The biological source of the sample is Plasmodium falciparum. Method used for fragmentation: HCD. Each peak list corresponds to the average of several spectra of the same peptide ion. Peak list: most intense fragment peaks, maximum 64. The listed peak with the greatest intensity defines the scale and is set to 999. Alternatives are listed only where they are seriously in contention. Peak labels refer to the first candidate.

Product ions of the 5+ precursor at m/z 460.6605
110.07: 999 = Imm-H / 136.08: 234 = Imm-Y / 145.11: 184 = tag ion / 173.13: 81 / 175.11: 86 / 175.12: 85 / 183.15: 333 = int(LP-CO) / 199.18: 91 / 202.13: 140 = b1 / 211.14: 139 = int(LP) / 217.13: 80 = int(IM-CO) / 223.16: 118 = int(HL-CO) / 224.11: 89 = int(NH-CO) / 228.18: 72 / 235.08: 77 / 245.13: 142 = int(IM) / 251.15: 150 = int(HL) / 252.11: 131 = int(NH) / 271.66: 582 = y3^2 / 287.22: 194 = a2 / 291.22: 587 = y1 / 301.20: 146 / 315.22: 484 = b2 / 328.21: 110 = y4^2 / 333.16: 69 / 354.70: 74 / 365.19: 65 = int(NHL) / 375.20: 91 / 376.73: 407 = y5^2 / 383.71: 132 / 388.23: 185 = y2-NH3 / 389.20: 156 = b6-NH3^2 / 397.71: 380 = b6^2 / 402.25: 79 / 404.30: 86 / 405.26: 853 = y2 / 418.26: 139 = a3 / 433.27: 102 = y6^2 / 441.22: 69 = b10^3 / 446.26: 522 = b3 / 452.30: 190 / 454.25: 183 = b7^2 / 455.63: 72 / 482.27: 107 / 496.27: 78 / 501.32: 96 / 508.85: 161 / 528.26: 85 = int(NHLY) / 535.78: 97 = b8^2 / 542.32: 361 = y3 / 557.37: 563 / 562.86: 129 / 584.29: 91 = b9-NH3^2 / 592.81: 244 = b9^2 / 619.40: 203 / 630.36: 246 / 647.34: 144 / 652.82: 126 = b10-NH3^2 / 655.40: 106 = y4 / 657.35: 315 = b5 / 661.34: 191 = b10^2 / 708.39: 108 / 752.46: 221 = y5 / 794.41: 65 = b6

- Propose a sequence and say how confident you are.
  [iTRAQ4plex]-GIMPNHLYNHLLPLHNK[iTRAQ4plex]
Probability: 99%

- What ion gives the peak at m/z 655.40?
  Ion y4 is the peak at m/z 655.40: the last 4 residues (LHNK), charge 1+.